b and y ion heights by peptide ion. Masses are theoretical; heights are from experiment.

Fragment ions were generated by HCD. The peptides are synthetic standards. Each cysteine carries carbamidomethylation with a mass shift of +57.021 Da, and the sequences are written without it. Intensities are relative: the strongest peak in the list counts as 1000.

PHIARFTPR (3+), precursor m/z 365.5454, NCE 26
175.119, 30 [y1]
235.119, 160 [b2]
272.172, 30 [y2]
374.217, 120 [y6^2]
430.759, 680 [y7^2]
499.288, 1000 [y8^2]
520.288, 30 [y4]

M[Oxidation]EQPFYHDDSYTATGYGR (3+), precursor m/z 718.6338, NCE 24
232.140, 20 [y2]
277.085, 210 [b2]
277.140, 10 [y5^2]
363.182, 20 [y7^2]
395.204, 40 [y3]
405.144, 350 [b3]
444.714, 10 [y8^2]
452.225, 190 [y4]
475.197, 20 [b7^2]
532.711, 10 [b8^2]
553.273, 280 [y5]
590.224, 40 [b9^2]
624.310, 280 [y6]
633.740, 70 [b10^2]
649.265, 10 [b5]
671.787, 80 [y12^2]
715.272, 50 [b11^2]
725.358, 290 [y7]
753.318, 80 [y13^2]
765.796, 80 [b12^2]
801.314, 30 [b13^2]
812.328, 30 [b6]
826.852, 30 [y14^2]
851.838, 20 [b14^2]
875.379, 1000 [y15^2]
888.421, 60 [y8]
939.408, 70 [y16^2]
975.453, 40 [y9]
1003.929, 50 [y17^2]
1090.480, 40 [y10]
1205.507, 50 [y11]
1266.473, 30 [b10]
1342.566, 20 [y12]
1429.536, 20 [b11]

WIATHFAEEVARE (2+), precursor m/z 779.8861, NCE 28
148.060, 60 [y1]
300.171, 340 [b2]
304.162, 50 [y2]
371.208, 160 [b3]
375.199, 70 [y3]
472.255, 80 [b4]
474.267, 100 [y4]
544.262, 410 [y9^2]
594.786, 320 [y10^2]
603.310, 120 [y5]
609.314, 140 [b5]
630.304, 1000 [y11^2]
686.846, 280 [y12^2]
706.359, 140 [b12^2]
732.352, 140 [y6]
756.383, 130 [b6]
803.389, 470 [y7]
827.420, 50 [b7]
950.458, 680 [y8]
956.462, 40 [b8]
1085.505, 50 [b9]
1087.517, 450 [y9]
1184.573, 40 [b10]
1188.564, 270 [y10]
1259.601, 550 [y11]

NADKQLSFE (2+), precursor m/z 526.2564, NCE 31
148.060, 1000 [y1]
186.087, 250 [b2]
295.129, 750 [y2]
452.730, 83 [b8^2]
495.245, 83 [y4]
557.268, 83 [b5]
670.352, 250 [b6]
751.398, 83 [y6]
757.384, 333 [b7]
866.425, 250 [y7]
904.452, 167 [b8]

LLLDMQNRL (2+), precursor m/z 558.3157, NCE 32
132.102, 110 [y1]
227.175, 410 [b2]
288.203, 30 [y2]
340.259, 20 [b3]
402.246, 70 [y3]
530.305, 130 [y4]
661.345, 380 [y5]
776.372, 770 [y6]
889.456, 1000 [y7]
1002.540, 120 [y8]

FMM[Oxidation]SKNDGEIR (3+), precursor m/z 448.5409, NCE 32
175.119, 450 [y1]
279.116, 70 [b2]
288.203, 720 [y2]
416.220, 210 [y7^2]
417.246, 110 [y3]
426.152, 60 [b3]
459.736, 280 [y8^2]
474.267, 690 [y4]
533.253, 700 [y9^2]
589.294, 490 [y5]
598.774, 480 [y10^2]
703.337, 1000 [y6]
831.432, 190 [y7]
918.464, 430 [y8]

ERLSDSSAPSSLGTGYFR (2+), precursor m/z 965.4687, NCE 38
175.119, 610 [y1]
286.151, 250 [b2]
542.272, 70 [y4]
601.294, 1000 [b5]
688.326, 60 [b6]
700.341, 160 [y6]
775.358, 50 [b7]
813.425, 60 [y7]
846.395, 240 [b8]
900.457, 80 [y8]
900.947, 300 [y17^2]
943.448, 120 [b9]
987.489, 60 [y9]
1084.542, 640 [y10]
1117.512, 120 [b11]
1155.579, 170 [y11]
1242.611, 150 [y12]
1329.643, 710 [y13]
1444.670, 70 [y14]
1445.687, 140 [b15]
1531.702, 80 [y15]
1644.786, 60 [y16]

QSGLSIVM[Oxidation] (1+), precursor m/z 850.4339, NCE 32
166.053, 510 [y1]
216.098, 240 [b2]
265.122, 1000 [y2]
273.119, 260 [b3]
378.206, 100 [y3]
386.203, 240 [b4]
465.238, 180 [y4]
473.235, 260 [b5]
586.320, 110 [b6]
685.388, 80 [b7]

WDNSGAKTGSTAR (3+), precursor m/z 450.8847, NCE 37
175.119, 260 [y1]
246.156, 60 [y2]
302.114, 30 [b2]
347.204, 80 [y3]
360.704, 70 [y7^2]
396.222, 10 [y8^2]
424.733, 50 [y9^2]
434.236, 120 [y4]
468.249, 120 [y10^2]
491.257, 610 [y5]
525.270, 40 [y11^2]
582.784, 110 [y12^2]
592.305, 1000 [y6]
720.400, 260 [y7]
791.437, 90 [y8]
848.458, 140 [y9]
935.490, 100 [y10]

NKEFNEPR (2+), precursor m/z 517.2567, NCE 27
175.119, 30 [y1]
243.145, 210 [b2]
272.172, 520 [y2]
372.188, 210 [b3]
401.214, 60 [y3]
460.235, 250 [y7^2]
515.257, 140 [y4]
519.256, 50 [b4]
662.326, 560 [y5]
762.342, 160 [b6]
791.368, 1000 [y6]

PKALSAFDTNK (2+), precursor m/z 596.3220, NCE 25
147.113, 50 [y1]
226.155, 590 [b2]
261.156, 50 [y2]
297.192, 200 [b3]
362.203, 190 [y3]
410.276, 170 [b4]
477.230, 60 [y4]
497.308, 70 [b5]
547.796, 390 [y10^2]
568.345, 70 [b6]
624.299, 90 [y5]
695.336, 120 [y6]
715.414, 40 [b7]
782.368, 410 [y7]
830.441, 130 [b8]
895.452, 270 [y8]
931.488, 30 [b9]
966.489, 1000 [y9]
1045.531, 50 [b10]
1094.584, 60 [y10]

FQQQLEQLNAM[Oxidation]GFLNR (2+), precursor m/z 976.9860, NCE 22
175.119, 320 [y1]
276.134, 450 [b2]
289.162, 540 [y2]
402.246, 600 [y3]
404.193, 390 [b3]
526.271, 20 [y9^2]
532.251, 420 [b4]
549.314, 150 [y4]
606.336, 660 [y5]
645.336, 580 [b5]
711.364, 20 [y12^2]
753.371, 410 [y6]
774.378, 390 [b6]
775.393, 170 [y13^2]
824.408, 460 [y7]
839.422, 650 [y14^2]
902.437, 260 [b7]
903.452, 180 [y15^2]
938.451, 1000 [y8]
1015.521, 400 [b8]
1051.535, 420 [y9]
1129.564, 130 [b9]
1179.594, 410 [y10]
1200.601, 130 [b10]
1308.636, 470 [y11]
1347.636, 110 [b11]
1404.658, 40 [b12]
1421.721, 230 [y12]
1549.779, 130 [y13]
1551.726, 110 [b13]
1664.810, 50 [b14]
1677.838, 70 [y14]
1778.853, 30 [b15]